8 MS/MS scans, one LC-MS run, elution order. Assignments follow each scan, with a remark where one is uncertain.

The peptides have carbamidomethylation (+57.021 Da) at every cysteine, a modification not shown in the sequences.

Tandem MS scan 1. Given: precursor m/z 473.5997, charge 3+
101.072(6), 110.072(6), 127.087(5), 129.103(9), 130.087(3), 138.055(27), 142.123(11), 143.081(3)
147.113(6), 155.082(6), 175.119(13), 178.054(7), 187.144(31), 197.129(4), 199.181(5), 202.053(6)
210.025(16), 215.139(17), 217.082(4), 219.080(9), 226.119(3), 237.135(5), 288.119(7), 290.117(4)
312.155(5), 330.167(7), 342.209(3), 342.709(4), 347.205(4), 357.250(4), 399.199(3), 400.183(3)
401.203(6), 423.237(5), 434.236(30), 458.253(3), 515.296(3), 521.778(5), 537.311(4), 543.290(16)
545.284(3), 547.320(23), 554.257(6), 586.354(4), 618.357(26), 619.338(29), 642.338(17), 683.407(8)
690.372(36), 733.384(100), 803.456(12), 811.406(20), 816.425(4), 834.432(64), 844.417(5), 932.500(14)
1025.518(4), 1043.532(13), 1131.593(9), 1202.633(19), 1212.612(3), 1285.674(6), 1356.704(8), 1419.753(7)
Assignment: VHVSPQSPAASPIK isolated at M+1
Conf.: moderate
Ions assigned:
101.072(6) <Imm-Q>, 110.072(6) <Imm-H>, 127.087(5) <?>, 129.103(9) <y1-H2O+>, 130.087(3) <y1-NH3+>, 138.055(27) <?>, 142.123(11) <?>, 143.081(3) <?>
147.113(6) <y1+>, 155.082(6) <?>, 175.119(13) <?>, 178.054(7) <?>, 187.144(31) <?>, 197.129(4) <?>, 199.181(5) <?>, 202.053(6) <?>
210.025(16) <?>, 215.139(17) <?>, 217.082(4) <?>, 219.080(9) <?>, 226.119(3) <?>, 237.135(5) <b2+>, 288.119(7) <?>, 290.117(4) <?>
312.155(5) <?>, 330.167(7) <?>, 342.209(3) <y7++>, 342.709(4) <y7++ isotope>, 347.205(4) <?>, 357.250(4) <y3+>, 399.199(3) <?>, 400.183(3) <?>
401.203(6) <?>, 423.237(5) <b4+>, 434.236(30) <?>, 458.253(3) <?>, 515.296(3) <?>, 521.778(5) <?>, 537.311(4) <?>, 543.290(16) <?>
545.284(3) <?>, 547.320(23) <?>, 554.257(6) <?>, 586.354(4) <y6+>, 618.357(26) <?>, 619.338(29) <?>, 642.338(17) <?>, 683.407(8) <y7+>
690.372(36) <?>, 733.384(100) <?>, 803.456(12) <?>, 811.406(20) <?>, 816.425(4) <?>, 834.432(64) <?>, 844.417(5) <?>, 932.500(14) <?>
1025.518(4) <?>, 1043.532(13) <b11-H2O+>, 1131.593(9) <?>, 1202.633(19) <?>, 1212.612(3) <?>, 1285.674(6) <?>, 1356.704(8) <?>, 1419.753(7) <?>

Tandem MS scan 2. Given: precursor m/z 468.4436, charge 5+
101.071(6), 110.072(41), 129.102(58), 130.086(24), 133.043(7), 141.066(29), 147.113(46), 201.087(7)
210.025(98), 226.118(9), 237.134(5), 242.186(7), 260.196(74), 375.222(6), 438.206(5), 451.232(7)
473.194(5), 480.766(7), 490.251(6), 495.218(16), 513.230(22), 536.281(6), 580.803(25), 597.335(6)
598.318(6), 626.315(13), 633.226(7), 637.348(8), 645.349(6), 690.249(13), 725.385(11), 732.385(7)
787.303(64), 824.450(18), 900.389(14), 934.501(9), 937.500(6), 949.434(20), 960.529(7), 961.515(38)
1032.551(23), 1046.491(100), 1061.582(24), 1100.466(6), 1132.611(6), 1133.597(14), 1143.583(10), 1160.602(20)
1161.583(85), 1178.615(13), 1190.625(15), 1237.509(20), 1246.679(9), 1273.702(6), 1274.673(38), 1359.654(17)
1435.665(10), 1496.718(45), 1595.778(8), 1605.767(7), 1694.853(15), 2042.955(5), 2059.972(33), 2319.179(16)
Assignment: QTDKGLVVHAELPGCNKDDIK isolated at M+1
Conf.: very strong
Ions assigned:
101.071(6) <a1+>, 110.072(41) <Imm-H>, 129.102(58) <y1-H2O+>, 130.086(24) <y1-NH3+>, 133.043(7) <Imm-C(cam)>, 141.066(29) <?>, 147.113(46) <y1+>, 201.087(7) <internal AE>
210.025(98) <?>, 226.118(9) <?>, 237.134(5) <internal VH>, 242.186(7) <y2-H2O+>, 260.196(74) <y2+>, 375.222(6) <y3+>, 438.206(5) <?>, 451.232(7) <internal HAEL>
473.194(5) <?>, 480.766(7) <b9-H2O++>, 490.251(6) <y4+>, 495.218(16) <?>, 513.230(22) <b5-NH3+>, 536.281(6) <?>, 580.803(25) <b11-H2O++>, 597.335(6) <?>
598.318(6) <?>, 626.315(13) <b6-NH3+>, 633.226(7) <?>, 637.348(8) <b12-H2O++>, 645.349(6) <?>, 690.249(13) <?>, 725.385(11) <b7-NH3+>, 732.385(7) <y6+>
787.303(64) <?>, 824.450(18) <b8-NH3+>, 900.389(14) <?>, 934.501(9) <?>, 937.500(6) <?>, 949.434(20) <y8+>, 960.529(7) <b9-H2O+>, 961.515(38) <b9-NH3+>
1032.551(23) <b10-NH3+>, 1046.491(100) <y9+>, 1061.582(24) <?>, 1100.466(6) <?>, 1132.611(6) <?>, 1133.597(14) <?>, 1143.583(10) <?>, 1160.602(20) <b11-H2O+>
1161.583(85) <b11-NH3+>, 1178.615(13) <b11+>, 1190.625(15) <?>, 1237.509(20) <?>, 1246.679(9) <?>, 1273.702(6) <b12-H2O+>, 1274.673(38) <b12-NH3+>, 1359.654(17) <y12+>
1435.665(10) <?>, 1496.718(45) <y13+>, 1595.778(8) <y14+>, 1605.767(7) <?>, 1694.853(15) <y15+>, 2042.955(5) <?>, 2059.972(33) <b19-H2O+>, 2319.179(16) <?>

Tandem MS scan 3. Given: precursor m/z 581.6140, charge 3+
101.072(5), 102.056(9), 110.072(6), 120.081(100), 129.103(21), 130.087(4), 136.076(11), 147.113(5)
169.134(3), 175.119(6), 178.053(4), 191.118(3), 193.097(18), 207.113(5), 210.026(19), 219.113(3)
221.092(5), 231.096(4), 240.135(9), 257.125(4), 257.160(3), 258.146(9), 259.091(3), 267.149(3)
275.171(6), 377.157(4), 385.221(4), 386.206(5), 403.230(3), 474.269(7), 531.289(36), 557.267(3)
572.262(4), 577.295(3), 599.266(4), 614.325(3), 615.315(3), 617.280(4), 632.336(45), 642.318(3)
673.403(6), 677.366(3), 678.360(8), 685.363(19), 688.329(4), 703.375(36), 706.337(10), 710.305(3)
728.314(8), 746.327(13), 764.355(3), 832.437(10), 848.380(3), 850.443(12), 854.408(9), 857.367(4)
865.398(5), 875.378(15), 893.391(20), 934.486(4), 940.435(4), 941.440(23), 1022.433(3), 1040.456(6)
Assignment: EKTED[Methyl]EFFATGAQQK
Conf.: weak
Alternatives: EKTE[Methyl]DEFFATGAQQK (very weak)
Positional isomers that this scan does not fully resolve.
Ions assigned for the leading candidate:
101.072(5) <Imm-Q>, 102.056(9) <a1+>, 110.072(6) <?>, 120.081(100) <Imm-F>, 129.103(21) <y1-H2O+>, 130.087(4) <y1-NH3+>, 136.076(11) <?>, 147.113(5) <y1+>
169.134(3) <?>, 175.119(6) <?>, 178.053(4) <?>, 191.118(3) <internal FA-CO>, 193.097(18) <?>, 207.113(5) <?>, 210.026(19) <?>, 219.113(3) <internal FA>
221.092(5) <?>, 231.096(4) <internal TE>, 240.135(9) <b2-H2O+>, 257.125(4) <internal QQ>, 257.160(3) <y2-H2O+>, 258.146(9) <b2+>, 259.091(3) <internal ED[Methyl]>, 267.149(3) <?>
275.171(6) <y2+>, 377.157(4) <?>, 385.221(4) <y3-H2O+>, 386.206(5) <y3-NH3+>, 403.230(3) <y3+>, 474.269(7) <y4+>, 531.289(36) <y5+>, 557.267(3) <?>
572.262(4) <?>, 577.295(3) <?>, 599.266(4) <b5-H2O+>, 614.325(3) <y6-H2O+>, 615.315(3) <y6-NH3+>, 617.280(4) <b5+>, 632.336(45) <y6+>, 642.318(3) <?>
673.403(6) <?>, 677.366(3) <?>, 678.360(8) <?>, 685.363(19) <y7-H2O+>, 688.329(4) <?>, 703.375(36) <y7+>, 706.337(10) <?>, 710.305(3) <?>
728.314(8) <b6-H2O+>, 746.327(13) <b6+>, 764.355(3) <?>, 832.437(10) <y8-H2O+>, 848.380(3) <?>, 850.443(12) <y8+>, 854.408(9) <?>, 857.367(4) <?>
865.398(5) <a7+>, 875.378(15) <b7-H2O+>, 893.391(20) <b7+>, 934.486(4) <?>, 940.435(4) <?>, 941.440(23) <?>, 1022.433(3) <?>, 1040.456(6) <b8+>

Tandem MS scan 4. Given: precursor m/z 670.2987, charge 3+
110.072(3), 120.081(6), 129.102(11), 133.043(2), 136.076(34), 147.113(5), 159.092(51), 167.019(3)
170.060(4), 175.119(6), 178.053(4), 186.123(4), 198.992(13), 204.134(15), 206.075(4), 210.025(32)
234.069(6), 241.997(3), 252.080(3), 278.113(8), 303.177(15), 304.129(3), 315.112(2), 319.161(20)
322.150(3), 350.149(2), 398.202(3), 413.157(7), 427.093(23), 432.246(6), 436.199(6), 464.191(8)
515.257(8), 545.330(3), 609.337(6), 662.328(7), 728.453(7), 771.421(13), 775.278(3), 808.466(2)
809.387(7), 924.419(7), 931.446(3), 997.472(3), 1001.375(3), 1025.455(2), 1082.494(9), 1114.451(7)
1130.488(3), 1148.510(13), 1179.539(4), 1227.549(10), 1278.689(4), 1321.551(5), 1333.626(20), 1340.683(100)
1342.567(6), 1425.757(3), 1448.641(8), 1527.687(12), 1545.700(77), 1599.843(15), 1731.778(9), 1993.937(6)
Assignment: GGYWPDGKGCCPELIN[Deamidated]GK
Conf.: very strong
Ions assigned:
110.072(3) <?>, 120.081(6) <?>, 129.102(11) <y1-H2O+>, 133.043(2) <Imm-C(cam)>, 136.076(34) <Imm-Y>, 147.113(5) <y1+>, 159.092(51) <Imm-W>, 167.019(3) <?>
170.060(4) <?>, 175.119(6) <?>, 178.053(4) <?>, 186.123(4) <y2-H2O+>, 198.992(13) <?>, 204.134(15) <y2+>, 206.075(4) <?>, 210.025(32) <?>
234.069(6) <?>, 241.997(3) <?>, 252.080(3) <?>, 278.113(8) <b3+>, 303.177(15) <?>, 304.129(3) <?>, 315.112(2) <?>, 319.161(20) <y3+>
322.150(3) <?>, 350.149(2) <internal YW>, 398.202(3) <internal PDGK>, 413.157(7) <?>, 427.093(23) <?>, 432.246(6) <y4+>, 436.199(6) <a4+>, 464.191(8) <b4+>
515.257(8) <?>, 545.330(3) <y5+>, 609.337(6) <?>, 662.328(7) <?>, 728.453(7) <?>, 771.421(13) <y7+>, 775.278(3) <?>, 808.466(2) <?>
809.387(7) <?>, 924.419(7) <?>, 931.446(3) <y8+>, 997.472(3) <?>, 1001.375(3) <?>, 1025.455(2) <?>, 1082.494(9) <?>, 1114.451(7) <?>
1130.488(3) <y10-H2O+>, 1148.510(13) <y10+>, 1179.539(4) <?>, 1227.549(10) <?>, 1278.689(4) <?>, 1321.551(5) <?>, 1333.626(20) <y12+>, 1340.683(100) <?>
1342.567(6) <?>, 1425.757(3) <?>, 1448.641(8) <y13+>, 1527.687(12) <y14-H2O+>, 1545.700(77) <y14+>, 1599.843(15) <?>, 1731.778(9) <y15+>, 1993.937(6) <?>

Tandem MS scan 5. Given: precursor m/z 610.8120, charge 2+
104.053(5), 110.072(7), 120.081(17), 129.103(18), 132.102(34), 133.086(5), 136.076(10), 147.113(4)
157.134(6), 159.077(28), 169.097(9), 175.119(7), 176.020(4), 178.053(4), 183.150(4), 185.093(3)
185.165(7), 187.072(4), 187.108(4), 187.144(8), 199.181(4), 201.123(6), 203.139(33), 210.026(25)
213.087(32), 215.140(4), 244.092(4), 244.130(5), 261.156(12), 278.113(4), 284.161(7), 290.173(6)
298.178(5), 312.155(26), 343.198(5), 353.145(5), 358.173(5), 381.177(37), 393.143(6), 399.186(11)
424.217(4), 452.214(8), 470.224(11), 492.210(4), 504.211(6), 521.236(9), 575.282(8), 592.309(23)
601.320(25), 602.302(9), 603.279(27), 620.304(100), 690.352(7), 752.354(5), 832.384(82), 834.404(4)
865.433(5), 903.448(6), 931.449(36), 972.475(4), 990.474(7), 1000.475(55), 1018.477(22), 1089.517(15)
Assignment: KDNYVPDVSAL
Conf.: very strong
Ions assigned:
104.053(5) <?>, 110.072(7) <?>, 120.081(17) <?>, 129.103(18) <?>, 132.102(34) <y1+>, 133.086(5) <?>, 136.076(10) <Imm-Y>, 147.113(4) <?>
157.134(6) <?>, 159.077(28) <internal SA>, 169.097(9) <internal VS-H2O>, 175.119(7) <?>, 176.020(4) <?>, 178.053(4) <?>, 183.150(4) <?>, 185.093(3) <internal PD-CO>
185.165(7) <?>, 187.072(4) <?>, 187.108(4) <internal VS>, 187.144(8) <?>, 199.181(4) <?>, 201.123(6) <?>, 203.139(33) <y2+>, 210.026(25) <?>
213.087(32) <internal PD>, 215.140(4) <?>, 244.092(4) <?>, 244.130(5) <b2+>, 261.156(12) <?>, 278.113(4) <internal NY>, 284.161(7) <?>, 290.173(6) <y3+>
298.178(5) <?>, 312.155(26) <internal VPD>, 343.198(5) <?>, 353.145(5) <?>, 358.173(5) <b3+>, 381.177(37) <?>, 393.143(6) <internal DNY>, 399.186(11) <internal PDVS>
424.217(4) <?>, 452.214(8) <?>, 470.224(11) <internal PDVSA>, 492.210(4) <internal DNYV>, 504.211(6) <b4-NH3+>, 521.236(9) <b4+>, 575.282(8) <?>, 592.309(23) <a5+>
601.320(25) <y6+>, 602.302(9) <prec-NH3++>, 603.279(27) <b5-NH3+>, 620.304(100) <b5+>, 690.352(7) <?>, 752.354(5) <?>, 832.384(82) <b7+>, 834.404(4) <?>
865.433(5) <?>, 903.448(6) <?>, 931.449(36) <b8+>, 972.475(4) <?>, 990.474(7) <?>, 1000.475(55) <b9-H2O+>, 1018.477(22) <b9+>, 1089.517(15) <b10+>

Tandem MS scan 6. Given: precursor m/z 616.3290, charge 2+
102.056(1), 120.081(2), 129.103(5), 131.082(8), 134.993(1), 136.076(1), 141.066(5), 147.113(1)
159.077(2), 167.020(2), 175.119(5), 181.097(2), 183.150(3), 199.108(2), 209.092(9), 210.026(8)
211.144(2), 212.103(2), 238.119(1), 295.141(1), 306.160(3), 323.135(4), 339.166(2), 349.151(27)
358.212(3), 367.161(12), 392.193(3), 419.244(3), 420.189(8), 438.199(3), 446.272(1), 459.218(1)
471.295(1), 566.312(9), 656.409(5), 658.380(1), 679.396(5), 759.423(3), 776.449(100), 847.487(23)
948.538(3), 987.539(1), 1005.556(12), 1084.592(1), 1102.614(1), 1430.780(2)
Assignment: unknown

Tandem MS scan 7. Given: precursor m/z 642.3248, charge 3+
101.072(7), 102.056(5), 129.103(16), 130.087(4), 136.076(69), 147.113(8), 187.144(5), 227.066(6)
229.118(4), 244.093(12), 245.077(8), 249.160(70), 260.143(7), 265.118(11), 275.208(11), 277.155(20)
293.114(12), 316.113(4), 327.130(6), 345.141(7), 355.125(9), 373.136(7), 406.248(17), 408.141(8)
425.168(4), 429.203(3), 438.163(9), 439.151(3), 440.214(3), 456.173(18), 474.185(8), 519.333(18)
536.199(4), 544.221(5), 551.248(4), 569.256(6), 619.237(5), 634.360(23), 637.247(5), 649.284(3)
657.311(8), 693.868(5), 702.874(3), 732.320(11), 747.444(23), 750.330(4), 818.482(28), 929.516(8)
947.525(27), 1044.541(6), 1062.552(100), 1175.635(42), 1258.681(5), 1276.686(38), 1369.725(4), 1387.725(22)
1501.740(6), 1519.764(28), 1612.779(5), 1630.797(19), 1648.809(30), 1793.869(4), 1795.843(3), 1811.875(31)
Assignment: unassigned

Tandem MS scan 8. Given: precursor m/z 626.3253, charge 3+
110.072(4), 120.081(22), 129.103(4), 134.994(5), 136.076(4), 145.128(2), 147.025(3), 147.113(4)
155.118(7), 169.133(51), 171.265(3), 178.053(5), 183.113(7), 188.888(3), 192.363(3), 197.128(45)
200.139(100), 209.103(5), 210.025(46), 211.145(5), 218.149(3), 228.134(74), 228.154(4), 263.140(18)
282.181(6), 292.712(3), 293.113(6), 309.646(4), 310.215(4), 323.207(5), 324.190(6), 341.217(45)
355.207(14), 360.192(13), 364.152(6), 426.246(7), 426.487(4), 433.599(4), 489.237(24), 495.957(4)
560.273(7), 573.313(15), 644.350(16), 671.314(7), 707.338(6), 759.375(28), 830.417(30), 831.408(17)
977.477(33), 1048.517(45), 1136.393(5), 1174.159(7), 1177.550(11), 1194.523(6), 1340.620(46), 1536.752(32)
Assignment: NLIPVYEAFADAFAHAK
Conf.: moderate
Ions assigned:
110.072(4) <Imm-H>, 120.081(22) <Imm-F>, 129.103(4) <y1-H2O+>, 134.994(5) <?>, 136.076(4) <Imm-Y>, 145.128(2) <?>, 147.025(3) <?>, 147.113(4) <y1+>
155.118(7) <?>, 169.133(51) <internal PV-CO>, 171.265(3) <?>, 178.053(5) <?>, 183.113(7) <?>, 188.888(3) <?>, 192.363(3) <?>, 197.128(45) <internal PV>
200.139(100) <a2+>, 209.103(5) <internal AH>, 210.025(46) <?>, 211.145(5) <internal IP>, 218.149(3) <y2+>, 228.134(74) <b2+>, 228.154(4) <?>, 263.140(18) <internal VY>
282.181(6) <?>, 292.712(3) <?>, 293.113(6) <internal YE>, 309.646(4) <?>, 310.215(4) <?>, 323.207(5) <b3-H2O+>, 324.190(6) <b3-NH3+>, 341.217(45) <b3+>
355.207(14) <y3+>, 360.192(13) <internal PVY>, 364.152(6) <internal YEA>, 426.246(7) <y4+>, 426.487(4) <?>, 433.599(4) <?>, 489.237(24) <y9++>, 495.957(4) <?>
560.273(7) <internal PVYEA>, 573.313(15) <y5+>, 644.350(16) <y6+>, 671.314(7) <?>, 707.338(6) <internal PVYEAF>, 759.375(28) <y7+>, 830.417(30) <y8+>, 831.408(17) <?>
977.477(33) <y9+>, 1048.517(45) <y10+>, 1136.393(5) <?>, 1174.159(7) <?>, 1177.550(11) <y11+>, 1194.523(6) <?>, 1340.620(46) <y12+>, 1536.752(32) <y14+>

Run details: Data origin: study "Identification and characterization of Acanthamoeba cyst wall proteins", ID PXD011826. Species of origin: Acanthamoeba castellanii str. Neff. Experimental condition: strain: Neff; material: purified mature cyst walls. Enzyme: trypsin.